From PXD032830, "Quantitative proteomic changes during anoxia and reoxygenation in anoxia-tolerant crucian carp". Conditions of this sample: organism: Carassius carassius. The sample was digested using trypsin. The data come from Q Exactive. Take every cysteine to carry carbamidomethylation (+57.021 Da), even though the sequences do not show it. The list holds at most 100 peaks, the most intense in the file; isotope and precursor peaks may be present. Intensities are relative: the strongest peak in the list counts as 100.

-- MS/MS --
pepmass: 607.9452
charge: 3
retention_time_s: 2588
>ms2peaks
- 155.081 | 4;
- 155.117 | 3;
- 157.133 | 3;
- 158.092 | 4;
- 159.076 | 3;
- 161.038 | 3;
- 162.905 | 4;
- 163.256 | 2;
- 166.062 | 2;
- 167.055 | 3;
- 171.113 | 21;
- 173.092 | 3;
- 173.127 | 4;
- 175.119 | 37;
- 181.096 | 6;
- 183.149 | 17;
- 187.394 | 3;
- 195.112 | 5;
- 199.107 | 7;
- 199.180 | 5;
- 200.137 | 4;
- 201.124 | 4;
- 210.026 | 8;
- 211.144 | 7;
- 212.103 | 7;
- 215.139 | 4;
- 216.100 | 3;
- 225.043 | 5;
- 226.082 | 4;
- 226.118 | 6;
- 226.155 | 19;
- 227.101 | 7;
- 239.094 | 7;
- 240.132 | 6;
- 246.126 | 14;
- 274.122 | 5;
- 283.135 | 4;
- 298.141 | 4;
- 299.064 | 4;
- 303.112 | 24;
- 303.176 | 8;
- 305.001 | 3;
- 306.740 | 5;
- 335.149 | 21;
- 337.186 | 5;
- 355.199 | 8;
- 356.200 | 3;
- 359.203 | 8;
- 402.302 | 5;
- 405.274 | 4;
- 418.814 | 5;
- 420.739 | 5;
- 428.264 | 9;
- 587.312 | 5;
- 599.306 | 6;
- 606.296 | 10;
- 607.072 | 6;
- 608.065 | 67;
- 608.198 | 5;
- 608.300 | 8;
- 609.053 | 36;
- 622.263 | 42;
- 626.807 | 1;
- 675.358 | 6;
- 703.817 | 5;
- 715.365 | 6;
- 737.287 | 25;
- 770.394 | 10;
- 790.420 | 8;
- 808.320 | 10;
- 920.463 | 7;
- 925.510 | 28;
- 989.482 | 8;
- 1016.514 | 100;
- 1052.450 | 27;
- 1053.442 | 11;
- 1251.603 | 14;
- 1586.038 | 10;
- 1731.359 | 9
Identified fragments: 175.119 y1 +R, 335.149 y2 +C, 622.263 y5 +GTE, 737.287 y6 +D, 808.320 y7 +A, 1052.450 y9 +PF, 703.817 y12++ +PKE, 303.112 b3 +AAC, 770.394 b7, 158.092 y1-NH3, 274.122 y4-H2O++, 337.186 internal-PKE-H2O, 355.199 internal-PKE, 356.200 internal-PKE isotope
Peptide candidates: {"AACLPKEPFADGTECR": "99%"}
Molecular formula: C76H120N22O26S2 | Precursor error: -2.6 ppm | Share of listed intensity explained: 27% | Bond coverage: 8 of 15 | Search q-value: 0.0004 | Measured neutral mass: 1820.814 Da | Order not fixed by the main ion series: A1-C3, P5-E7, P8-F9, G12-E14